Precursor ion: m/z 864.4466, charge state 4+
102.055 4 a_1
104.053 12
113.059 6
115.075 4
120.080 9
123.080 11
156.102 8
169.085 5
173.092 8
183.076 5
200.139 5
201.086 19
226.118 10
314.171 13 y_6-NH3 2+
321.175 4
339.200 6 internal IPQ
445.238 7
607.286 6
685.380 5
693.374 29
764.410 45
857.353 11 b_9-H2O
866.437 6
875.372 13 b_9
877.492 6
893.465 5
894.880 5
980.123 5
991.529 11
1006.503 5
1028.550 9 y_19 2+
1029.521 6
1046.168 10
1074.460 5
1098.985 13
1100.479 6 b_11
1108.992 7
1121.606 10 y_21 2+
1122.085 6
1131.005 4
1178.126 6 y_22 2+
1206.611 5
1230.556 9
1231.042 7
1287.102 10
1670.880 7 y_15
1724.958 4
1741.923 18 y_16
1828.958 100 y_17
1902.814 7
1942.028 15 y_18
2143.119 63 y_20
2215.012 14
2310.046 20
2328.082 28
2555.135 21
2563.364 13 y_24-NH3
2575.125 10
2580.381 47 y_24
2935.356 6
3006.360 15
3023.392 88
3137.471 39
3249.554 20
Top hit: EGTDSSQGIPQLVSNISAC(+57.02)QVIAEAVRTTLGPR [fairly confident, 90%]
PTMs: carbamidomethylation on C19; Precursor error: +1.5 ppm; Backbone bonds with an ion: 9 of 32; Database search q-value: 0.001

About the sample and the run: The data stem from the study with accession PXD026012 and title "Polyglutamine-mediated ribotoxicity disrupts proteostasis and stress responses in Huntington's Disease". The study's record names Homo sapiens and Mus musculus. Experimental condition: method: HCD, Orbitrap MS/MS peak list (MaxQuant). Protease: trypsin. Where isotope peaks gave a fragment's charge, it was converted to its singly charged m/z.